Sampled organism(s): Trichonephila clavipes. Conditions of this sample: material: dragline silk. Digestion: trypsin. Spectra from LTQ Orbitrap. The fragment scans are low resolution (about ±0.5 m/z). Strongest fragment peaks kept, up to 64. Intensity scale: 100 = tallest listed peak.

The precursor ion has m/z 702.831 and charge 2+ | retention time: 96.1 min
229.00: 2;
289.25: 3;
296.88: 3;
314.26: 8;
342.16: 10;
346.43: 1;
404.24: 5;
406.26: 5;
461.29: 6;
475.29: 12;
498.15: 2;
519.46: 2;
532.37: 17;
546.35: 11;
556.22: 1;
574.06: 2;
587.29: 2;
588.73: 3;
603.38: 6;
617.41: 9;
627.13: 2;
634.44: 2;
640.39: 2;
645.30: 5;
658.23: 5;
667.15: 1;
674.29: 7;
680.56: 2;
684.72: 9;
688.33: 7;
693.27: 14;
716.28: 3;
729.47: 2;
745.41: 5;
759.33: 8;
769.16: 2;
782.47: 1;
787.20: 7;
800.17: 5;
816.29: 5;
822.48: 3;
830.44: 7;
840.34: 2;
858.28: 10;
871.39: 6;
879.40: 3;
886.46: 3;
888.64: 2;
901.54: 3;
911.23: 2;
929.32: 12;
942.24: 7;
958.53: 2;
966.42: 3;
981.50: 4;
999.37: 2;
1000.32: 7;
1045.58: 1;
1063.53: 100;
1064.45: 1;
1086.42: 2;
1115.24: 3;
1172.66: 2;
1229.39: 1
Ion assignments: 406.26 y4 | 634.44 y6 | 822.48 y8 | 879.40 y9 | 966.42 y10 | 1063.53 y11 | 532.37 y11 2+ | 229.00 b3 | 342.16 b4 | 640.39 b8 | 886.46 b10 | 999.37 b11 | 617.41 y6-NH3 | 981.50 b11-H2O | 314.26 a4 | 858.28 a10 | 1064.45 y11 isotope
Top candidate: GGNIPSGGMDISSGR (confidence 0.99)
Elemental formula: C55H93N19O22S | Calculated monoisotopic mass: 1403.6463 Da | Explained intensity: 47% | Backbone bonds with an ion: 9 of 14 | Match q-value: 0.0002 | Protein match: Spider silk-constituting element SpiCE-NMi1 (SpiCE-NMi1, A0A8X6WI55) | Position in protein: 391-405 | Taxon: Trichonephila clavipes | Neutral mass: 1403.647 Da | Stretches of unproven order: G1-N3, S12-R15